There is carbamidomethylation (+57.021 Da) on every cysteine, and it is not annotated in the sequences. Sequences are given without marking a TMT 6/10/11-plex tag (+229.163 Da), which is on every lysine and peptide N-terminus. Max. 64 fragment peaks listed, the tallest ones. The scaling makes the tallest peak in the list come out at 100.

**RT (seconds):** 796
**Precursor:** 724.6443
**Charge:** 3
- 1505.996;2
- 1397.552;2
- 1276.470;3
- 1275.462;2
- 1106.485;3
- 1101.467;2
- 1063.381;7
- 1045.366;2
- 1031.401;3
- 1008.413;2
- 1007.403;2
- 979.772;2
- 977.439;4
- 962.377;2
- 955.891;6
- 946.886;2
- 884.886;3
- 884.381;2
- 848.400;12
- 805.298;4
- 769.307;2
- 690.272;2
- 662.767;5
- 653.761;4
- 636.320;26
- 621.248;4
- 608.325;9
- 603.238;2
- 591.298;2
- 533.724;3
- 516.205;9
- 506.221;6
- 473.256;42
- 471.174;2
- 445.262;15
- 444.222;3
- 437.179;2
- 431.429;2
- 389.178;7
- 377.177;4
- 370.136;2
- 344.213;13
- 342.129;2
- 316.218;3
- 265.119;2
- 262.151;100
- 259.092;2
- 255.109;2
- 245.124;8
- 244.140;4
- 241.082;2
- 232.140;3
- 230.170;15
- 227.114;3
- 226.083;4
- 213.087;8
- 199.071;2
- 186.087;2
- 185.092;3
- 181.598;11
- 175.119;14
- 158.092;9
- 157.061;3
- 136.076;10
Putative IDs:
1. NEYPDEESSDRDEDSR, probability 99%
Theoretical neutral mass: 2170.9090 Da
Precursor mass error: +1.0 ppm
Share of listed intensity explained: 80%
Bond coverage: 12 of 15
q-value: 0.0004
Source protein: Probable RNA polymerase II nuclear localization protein SLC7A6OS (Slc7a6os, A6IYW4)
Residues: 248-263
Protein's organism: Rattus norvegicus
Residues whose order the peaks leave open: P4-D5, S8-D10
Interpreted peaks:
175.12,y1
262.15,y2
377.18,y3
506.22,y4
621.25,y5
389.18,y6(2+)
533.72,y9(2+)
662.77,y11(2+)
344.21,b1
473.26,b2
636.32,b3
848.40,b5
977.44,b6
1106.49,b7
955.89,b14(2+)
158.09,y1-17
244.14,y2-18
245.12,y2-17
603.24,y5-18
962.38,y8-17
653.76,y11-18(2+)
946.89,b14-18(2+)
316.22,a1
445.26,a2
608.33,a3
185.09,int. PD-28
213.09,int. PD
241.08,int. EE-18
259.09,int. EE
342.13,int. PDE
471.17,int. PDEE
516.21,int. DRDE
136.08,Y immonium
230.17,whole tag

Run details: The sample derives from Rattus norvegicus. Sample conditions: material: whole brain. Protease: trypsin. These are HCD spectra acquired on Orbitrap Fusion.